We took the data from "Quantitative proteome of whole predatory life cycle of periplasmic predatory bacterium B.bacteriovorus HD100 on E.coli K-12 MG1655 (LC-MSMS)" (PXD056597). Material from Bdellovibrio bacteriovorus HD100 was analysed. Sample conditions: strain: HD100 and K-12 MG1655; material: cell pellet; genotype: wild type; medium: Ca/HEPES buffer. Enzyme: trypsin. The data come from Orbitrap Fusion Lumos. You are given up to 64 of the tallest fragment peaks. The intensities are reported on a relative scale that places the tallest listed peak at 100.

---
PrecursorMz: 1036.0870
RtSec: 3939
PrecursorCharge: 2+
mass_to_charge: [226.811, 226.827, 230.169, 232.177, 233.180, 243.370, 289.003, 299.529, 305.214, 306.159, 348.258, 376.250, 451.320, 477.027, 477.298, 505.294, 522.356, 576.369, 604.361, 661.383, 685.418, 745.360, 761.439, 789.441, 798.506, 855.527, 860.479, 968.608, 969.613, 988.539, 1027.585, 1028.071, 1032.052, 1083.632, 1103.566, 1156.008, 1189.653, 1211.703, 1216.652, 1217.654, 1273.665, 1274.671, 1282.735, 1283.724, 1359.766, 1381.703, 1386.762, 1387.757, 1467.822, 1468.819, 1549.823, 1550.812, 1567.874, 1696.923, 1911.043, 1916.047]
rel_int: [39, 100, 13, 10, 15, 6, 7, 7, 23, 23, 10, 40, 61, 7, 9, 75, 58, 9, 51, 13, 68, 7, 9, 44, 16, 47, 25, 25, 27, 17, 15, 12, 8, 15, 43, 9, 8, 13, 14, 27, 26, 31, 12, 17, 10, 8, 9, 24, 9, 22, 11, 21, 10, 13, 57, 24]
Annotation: 451.320 is y1; 522.356 is y2; 685.418 is y3; 798.506 is y4; 855.527 is y5; 968.608 is y6; 1083.632 is y7; 1211.703 is y8; 1282.735 is y9; 1467.822 is y11; 376.250 is b1; 505.294 is b2; 604.361 is b3; 661.383 is b4; 789.441 is b5; 860.479 is b6; 988.539 is b7; 1103.566 is b8; 1216.652 is b9; 1273.665 is b10; 1386.762 is b11; 1549.823 is b12; 348.258 is a1; 477.298 is a2; 576.369 is a3; 1027.585 is parent-NH3++; 305.214 is intact tag; 969.613 is y6 isotope; 1274.671 is b10 isotope
Candidates:
- (+304.21)-AEVGQAQDLGIYAK(+304.21) (confidence 99%)
Elemental formula: C80[13C]14H153N19[15N]4O28; Calculated monoisotopic mass: 2070.1607 Da; Precursor mass error: -0.6 ppm; Share of listed intensity explained: 61%; Bond coverage: 13 of 13; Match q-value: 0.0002; Protein match: DUF4340 domain-containing protein (Bd1026, Q6MP40); Location: 261-274; Measured neutral mass: 2070.159 Da; Residues the ladder does not order: none